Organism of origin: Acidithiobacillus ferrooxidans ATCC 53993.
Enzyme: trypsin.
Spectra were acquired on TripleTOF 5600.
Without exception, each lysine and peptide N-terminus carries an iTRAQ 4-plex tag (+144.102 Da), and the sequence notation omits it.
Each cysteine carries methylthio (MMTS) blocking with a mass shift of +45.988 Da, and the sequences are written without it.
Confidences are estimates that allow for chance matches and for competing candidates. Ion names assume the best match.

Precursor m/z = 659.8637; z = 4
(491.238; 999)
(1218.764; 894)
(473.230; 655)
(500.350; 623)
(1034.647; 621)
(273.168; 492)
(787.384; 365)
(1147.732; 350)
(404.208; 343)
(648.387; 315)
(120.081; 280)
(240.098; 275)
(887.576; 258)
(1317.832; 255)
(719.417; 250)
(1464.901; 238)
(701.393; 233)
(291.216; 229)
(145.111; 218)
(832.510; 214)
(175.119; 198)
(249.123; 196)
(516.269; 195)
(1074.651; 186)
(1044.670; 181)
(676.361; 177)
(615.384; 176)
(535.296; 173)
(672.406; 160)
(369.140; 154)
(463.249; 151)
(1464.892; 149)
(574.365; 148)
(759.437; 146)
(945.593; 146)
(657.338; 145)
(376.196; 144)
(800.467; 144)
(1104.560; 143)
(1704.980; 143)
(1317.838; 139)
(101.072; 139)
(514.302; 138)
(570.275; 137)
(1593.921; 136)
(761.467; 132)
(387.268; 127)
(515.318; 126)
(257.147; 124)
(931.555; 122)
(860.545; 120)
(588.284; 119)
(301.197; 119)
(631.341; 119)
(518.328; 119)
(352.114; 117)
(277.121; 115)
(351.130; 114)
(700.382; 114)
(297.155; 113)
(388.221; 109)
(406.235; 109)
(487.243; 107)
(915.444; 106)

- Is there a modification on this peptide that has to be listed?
  None to report.

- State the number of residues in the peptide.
  A total of 20 residues.

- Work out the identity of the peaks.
  101.072,Q immonium
120.081,F immonium
145.111,cleaved tag
175.119,y1
273.168,b1
297.155,int. PAQ
387.268,y3
404.208,b2
463.249,a3
473.230,b3-H2O
491.238,b3
500.350,y4
535.296,int. FKD
570.275,b4-H2O
574.365,y8 2+
588.284,b4
615.384,y5
787.384,b6
887.576,y6
915.444,b7
1034.647,y7
1147.732,y8
1218.764,y9
1317.838,y10
1464.901,y11
1593.921,y12
1704.980,y13-NH3

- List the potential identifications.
  QMSPAQQQEFVALFKDLLVR
Probability: 99%

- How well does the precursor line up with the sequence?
  -5.4 ppm, based on a calculated m/z of 659.8673.

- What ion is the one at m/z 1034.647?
  m/z 1034.647 is identified as y7, representing the last 7 residues (FKDLLVR), charge 1+.

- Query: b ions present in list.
  b1, b2, b3, b4, b6 and b7.

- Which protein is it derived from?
  ABC transporter substrate-binding protein (DN052_07395, A0A2W1K7W3), residues 83 to 102.